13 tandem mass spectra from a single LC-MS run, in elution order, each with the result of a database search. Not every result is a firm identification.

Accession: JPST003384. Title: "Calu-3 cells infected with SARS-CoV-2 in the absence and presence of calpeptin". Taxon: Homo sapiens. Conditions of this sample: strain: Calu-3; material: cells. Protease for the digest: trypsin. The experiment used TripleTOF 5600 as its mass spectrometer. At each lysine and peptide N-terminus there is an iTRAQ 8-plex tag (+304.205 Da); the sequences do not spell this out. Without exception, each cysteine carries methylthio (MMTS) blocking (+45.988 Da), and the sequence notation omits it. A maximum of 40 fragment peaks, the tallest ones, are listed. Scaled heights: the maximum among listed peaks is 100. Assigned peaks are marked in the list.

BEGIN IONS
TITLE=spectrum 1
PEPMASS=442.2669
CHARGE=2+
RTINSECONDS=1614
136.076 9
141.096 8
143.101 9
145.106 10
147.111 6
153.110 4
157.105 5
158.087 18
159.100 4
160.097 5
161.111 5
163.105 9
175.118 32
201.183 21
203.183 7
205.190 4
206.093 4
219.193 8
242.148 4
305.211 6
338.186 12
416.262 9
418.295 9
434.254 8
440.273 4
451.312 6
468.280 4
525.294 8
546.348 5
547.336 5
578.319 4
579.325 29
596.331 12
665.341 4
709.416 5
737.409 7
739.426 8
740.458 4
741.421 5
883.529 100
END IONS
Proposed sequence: unidentified

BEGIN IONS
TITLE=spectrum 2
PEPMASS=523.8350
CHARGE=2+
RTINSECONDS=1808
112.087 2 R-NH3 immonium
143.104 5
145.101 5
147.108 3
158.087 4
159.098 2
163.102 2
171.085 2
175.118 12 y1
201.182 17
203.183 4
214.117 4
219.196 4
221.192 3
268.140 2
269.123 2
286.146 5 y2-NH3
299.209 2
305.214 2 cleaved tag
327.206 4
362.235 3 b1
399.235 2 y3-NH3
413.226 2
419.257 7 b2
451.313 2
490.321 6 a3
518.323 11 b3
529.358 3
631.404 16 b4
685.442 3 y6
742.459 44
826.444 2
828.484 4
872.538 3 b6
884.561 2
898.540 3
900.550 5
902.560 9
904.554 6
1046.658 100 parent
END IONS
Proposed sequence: GGVLIQR
ID confidence: probable
Other contenders: none

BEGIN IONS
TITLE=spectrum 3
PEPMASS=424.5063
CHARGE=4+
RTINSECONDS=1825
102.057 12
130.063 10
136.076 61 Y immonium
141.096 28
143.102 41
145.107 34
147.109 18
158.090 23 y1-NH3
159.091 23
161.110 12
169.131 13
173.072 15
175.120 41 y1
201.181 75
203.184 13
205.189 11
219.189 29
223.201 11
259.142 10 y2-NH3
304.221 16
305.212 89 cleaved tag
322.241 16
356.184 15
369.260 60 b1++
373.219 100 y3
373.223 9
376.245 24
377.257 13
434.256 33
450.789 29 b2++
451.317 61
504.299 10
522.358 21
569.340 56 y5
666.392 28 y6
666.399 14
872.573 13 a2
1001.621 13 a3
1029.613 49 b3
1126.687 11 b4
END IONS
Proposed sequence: KYEPPVPTR
ID confidence: secure
Other contenders: none

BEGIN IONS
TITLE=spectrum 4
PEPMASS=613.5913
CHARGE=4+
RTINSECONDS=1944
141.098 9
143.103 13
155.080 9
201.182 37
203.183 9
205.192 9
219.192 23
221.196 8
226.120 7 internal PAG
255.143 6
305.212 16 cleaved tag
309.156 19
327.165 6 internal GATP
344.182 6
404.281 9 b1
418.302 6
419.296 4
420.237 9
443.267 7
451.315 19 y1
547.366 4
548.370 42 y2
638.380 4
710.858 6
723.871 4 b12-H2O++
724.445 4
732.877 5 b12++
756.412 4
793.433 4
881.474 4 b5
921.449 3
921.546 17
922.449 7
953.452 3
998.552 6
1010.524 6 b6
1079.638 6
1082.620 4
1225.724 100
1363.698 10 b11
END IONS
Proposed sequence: VNHEPEPAGGATPGATLPK
ID confidence: probable
Other contenders: none

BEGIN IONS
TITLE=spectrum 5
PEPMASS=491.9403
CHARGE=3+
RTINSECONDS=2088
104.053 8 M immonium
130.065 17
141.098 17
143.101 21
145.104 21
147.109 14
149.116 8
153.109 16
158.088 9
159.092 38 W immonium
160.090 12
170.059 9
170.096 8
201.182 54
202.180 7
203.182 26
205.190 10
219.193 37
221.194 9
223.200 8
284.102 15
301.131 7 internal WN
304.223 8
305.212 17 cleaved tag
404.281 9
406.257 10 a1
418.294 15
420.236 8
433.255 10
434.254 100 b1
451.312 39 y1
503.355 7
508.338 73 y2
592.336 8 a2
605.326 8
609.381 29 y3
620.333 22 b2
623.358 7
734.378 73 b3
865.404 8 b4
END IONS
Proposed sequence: EWNMTGK
ID confidence: secure
Other contenders: none

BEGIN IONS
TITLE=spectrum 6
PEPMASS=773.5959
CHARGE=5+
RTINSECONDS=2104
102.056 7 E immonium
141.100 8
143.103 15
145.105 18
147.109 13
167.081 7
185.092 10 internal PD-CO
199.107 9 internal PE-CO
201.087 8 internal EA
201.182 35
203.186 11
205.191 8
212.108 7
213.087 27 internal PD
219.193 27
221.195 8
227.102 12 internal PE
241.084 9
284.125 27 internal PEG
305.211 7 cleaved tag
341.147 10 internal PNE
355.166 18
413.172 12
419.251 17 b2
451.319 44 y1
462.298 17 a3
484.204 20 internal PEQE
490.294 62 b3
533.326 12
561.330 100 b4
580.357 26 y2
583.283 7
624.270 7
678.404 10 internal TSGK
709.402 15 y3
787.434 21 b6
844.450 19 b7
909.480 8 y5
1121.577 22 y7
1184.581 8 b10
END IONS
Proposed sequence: GGAAPEGPNEAEVTSGKPEQEVPDAEEEK
ID confidence: probable
Other contenders: none

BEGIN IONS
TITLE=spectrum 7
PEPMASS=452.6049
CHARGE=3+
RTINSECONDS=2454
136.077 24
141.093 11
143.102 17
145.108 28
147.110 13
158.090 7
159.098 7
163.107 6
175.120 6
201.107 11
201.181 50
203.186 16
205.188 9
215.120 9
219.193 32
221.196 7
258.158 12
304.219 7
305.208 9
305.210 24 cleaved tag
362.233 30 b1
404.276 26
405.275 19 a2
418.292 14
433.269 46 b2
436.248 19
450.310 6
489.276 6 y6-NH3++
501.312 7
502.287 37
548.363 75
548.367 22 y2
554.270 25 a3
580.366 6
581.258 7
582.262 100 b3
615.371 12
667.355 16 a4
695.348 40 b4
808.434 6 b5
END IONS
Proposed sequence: GACLLPK
ID confidence: probable
Other contenders: none

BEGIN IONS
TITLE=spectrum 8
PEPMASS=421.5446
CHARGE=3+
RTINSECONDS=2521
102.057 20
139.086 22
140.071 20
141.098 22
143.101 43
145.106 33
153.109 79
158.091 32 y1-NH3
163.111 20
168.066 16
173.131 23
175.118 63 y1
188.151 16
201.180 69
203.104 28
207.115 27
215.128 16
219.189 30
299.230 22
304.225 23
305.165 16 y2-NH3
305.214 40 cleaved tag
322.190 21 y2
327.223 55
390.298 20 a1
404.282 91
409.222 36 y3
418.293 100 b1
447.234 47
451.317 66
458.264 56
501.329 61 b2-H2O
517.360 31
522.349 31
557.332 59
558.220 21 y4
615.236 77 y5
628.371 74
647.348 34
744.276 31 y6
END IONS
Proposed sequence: LTEGCSFR
ID confidence: secure
Other contenders: none

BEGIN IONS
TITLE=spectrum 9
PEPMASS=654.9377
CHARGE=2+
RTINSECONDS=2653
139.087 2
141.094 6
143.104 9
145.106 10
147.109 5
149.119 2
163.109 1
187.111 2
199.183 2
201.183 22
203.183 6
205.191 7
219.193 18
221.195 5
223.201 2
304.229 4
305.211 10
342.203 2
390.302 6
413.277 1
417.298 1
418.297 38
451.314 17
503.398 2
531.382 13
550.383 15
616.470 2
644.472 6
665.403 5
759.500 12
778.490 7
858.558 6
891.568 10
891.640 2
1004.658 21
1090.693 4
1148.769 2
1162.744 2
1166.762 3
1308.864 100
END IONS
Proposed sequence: none found

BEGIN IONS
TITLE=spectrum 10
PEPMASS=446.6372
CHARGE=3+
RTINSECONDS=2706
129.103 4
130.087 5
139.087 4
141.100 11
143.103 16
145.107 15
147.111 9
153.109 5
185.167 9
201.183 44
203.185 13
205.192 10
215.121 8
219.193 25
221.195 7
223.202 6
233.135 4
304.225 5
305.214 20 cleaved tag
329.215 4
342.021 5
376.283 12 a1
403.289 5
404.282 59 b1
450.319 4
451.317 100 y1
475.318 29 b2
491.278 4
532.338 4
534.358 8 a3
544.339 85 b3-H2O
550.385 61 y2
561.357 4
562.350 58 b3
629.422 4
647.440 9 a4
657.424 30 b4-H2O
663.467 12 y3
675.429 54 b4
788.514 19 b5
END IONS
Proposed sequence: VASLLVK
ID confidence: secure
Other contenders: none

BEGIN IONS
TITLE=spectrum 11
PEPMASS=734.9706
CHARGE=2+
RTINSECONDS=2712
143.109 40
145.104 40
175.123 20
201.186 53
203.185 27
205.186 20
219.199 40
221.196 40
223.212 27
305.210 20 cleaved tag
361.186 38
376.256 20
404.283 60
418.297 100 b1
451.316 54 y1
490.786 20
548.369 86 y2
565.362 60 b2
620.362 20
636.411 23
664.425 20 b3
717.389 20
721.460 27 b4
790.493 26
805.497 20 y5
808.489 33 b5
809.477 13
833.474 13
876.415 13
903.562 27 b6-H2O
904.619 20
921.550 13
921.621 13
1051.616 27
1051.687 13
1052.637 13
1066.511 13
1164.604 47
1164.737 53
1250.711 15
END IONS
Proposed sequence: LFVGSIPK
ID confidence: secure
Other contenders: none

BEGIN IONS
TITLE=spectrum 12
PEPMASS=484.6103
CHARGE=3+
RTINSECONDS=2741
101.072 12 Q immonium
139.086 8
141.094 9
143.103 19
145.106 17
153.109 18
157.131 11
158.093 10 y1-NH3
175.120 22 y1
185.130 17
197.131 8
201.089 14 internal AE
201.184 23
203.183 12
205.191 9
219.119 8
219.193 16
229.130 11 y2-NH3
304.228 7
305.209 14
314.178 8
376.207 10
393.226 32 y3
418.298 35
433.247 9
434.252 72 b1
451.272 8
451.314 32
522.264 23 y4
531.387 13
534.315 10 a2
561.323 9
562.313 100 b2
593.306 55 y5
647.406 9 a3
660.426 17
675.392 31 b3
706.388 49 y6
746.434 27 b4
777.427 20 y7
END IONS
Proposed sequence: EQLAIAEFAR
ID confidence: secure
Other contenders: none

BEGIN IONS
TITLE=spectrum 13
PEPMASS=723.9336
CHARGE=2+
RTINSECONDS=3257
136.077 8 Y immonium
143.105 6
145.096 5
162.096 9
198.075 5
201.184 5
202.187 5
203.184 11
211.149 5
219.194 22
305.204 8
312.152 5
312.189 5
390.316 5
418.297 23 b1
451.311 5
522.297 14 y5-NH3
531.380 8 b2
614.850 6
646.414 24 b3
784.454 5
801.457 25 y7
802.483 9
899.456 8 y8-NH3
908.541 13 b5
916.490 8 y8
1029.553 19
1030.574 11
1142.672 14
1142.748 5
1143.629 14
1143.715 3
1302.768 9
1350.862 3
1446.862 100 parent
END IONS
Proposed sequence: LLDYVPIGPR
ID confidence: probable
Other contenders: none